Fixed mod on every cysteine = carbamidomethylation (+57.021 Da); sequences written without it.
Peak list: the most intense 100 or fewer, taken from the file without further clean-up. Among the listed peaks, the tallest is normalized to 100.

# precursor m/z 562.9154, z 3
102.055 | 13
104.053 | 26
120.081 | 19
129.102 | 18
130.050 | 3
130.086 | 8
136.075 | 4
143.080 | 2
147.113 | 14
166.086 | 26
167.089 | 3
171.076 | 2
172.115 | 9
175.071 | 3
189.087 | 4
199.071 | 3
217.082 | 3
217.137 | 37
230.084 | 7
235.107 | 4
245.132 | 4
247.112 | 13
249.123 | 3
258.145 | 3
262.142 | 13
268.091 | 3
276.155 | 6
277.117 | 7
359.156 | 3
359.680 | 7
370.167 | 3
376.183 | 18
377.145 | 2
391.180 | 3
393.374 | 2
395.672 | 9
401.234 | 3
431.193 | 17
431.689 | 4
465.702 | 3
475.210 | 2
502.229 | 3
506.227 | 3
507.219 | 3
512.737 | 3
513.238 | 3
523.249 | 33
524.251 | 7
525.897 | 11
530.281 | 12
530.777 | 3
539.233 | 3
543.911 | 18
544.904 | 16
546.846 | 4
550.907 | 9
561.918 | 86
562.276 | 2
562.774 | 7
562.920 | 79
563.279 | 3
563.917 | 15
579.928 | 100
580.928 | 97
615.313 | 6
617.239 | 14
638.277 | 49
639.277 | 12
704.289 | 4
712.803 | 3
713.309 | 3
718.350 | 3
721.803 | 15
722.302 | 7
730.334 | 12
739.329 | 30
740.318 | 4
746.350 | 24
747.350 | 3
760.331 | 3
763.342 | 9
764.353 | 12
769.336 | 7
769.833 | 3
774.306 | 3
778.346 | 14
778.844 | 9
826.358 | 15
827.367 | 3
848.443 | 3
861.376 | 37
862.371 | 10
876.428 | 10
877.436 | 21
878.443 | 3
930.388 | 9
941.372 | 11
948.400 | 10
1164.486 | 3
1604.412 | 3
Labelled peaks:
147.113 y1
262.142 y2
376.183 y3
523.249 y4
638.277 y5
739.329 y6
370.167 y6 2+
826.358 y7
941.372 y8
721.803 y12 2+
778.346 y13 2+
245.132 b2
401.234 b3
530.281 b4
746.350 b6
861.376 b7
431.193 b7 2+
948.400 b8
1164.486 b10
713.309 b12 2+
129.102 y1-H2O
130.086 y1-NH3
359.156 y3-NH3
506.227 y4-NH3
712.803 y12-H2O 2+
769.336 y13-H2O 2+
930.388 b8-H2O
465.702 b8-H2O 2+
704.289 b12-H2O 2+
217.137 a2
718.350 a6
171.076 ST-H2O internal
189.087 ST internal
199.071 ES-H2O internal
217.082 ES internal
377.145 DFN internal
502.229 RESE internal
102.055 imm(E)
104.053 imm(M)
120.081 imm(F)
524.251 y4 M+1
639.277 y5 M+1
722.302 y12 2+ M+1
747.350 b6 M+1
769.833 y13-H2O 2+ M+1
778.844 y13 2+ M+1
827.367 y7 M+1
Candidates:
* MIRESEDSTDFNDK	0.99
Modifications: none
Theoretical neutral mass: 1685.7203 Da
From protein: Small ribosomal subunit protein uS2m (MRPS2, Q9Y399)
Residues: 48-61
Observed mass: 1685.724 Da

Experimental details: The sample was obtained from Homo sapiens. Recorded for this sample: material: colorectal tissue, microdissected cells (FFPE); clinical group: cancer. Fragment ions were generated by HCD.